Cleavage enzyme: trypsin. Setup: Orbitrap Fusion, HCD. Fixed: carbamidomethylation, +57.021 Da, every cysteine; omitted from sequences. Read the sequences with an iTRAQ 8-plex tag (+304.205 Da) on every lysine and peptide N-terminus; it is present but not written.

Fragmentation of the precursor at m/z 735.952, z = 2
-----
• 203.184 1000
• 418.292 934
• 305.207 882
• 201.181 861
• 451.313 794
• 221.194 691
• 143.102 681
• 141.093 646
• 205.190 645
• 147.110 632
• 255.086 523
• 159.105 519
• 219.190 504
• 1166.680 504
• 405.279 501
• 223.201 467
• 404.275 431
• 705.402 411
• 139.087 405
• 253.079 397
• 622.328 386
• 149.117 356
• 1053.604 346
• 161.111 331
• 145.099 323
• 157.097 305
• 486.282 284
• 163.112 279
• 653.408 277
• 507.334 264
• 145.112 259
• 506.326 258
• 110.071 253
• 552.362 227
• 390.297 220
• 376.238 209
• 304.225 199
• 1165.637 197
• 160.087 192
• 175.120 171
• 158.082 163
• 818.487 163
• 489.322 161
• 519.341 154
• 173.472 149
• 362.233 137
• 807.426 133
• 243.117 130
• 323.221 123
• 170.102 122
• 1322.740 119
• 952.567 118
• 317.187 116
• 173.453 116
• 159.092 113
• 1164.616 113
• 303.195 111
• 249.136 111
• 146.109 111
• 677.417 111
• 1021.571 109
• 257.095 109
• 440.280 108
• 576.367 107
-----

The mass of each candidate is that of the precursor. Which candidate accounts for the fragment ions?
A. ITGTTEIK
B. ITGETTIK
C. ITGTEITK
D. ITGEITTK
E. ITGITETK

Choose D, ITGEITTK. Matched b and y ions per candidate: 7 for A, 7 for B, 8 for C, 10 for D and 7 for E.

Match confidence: 0.99
Fragment ions:
390.297 → a1
418.292 → b1
451.313 → y1
519.341 → b2
552.362 → y2
576.367 → b3
653.408 → y3
705.402 → b4
818.487 → b5
952.567 → y6
1053.604 → y7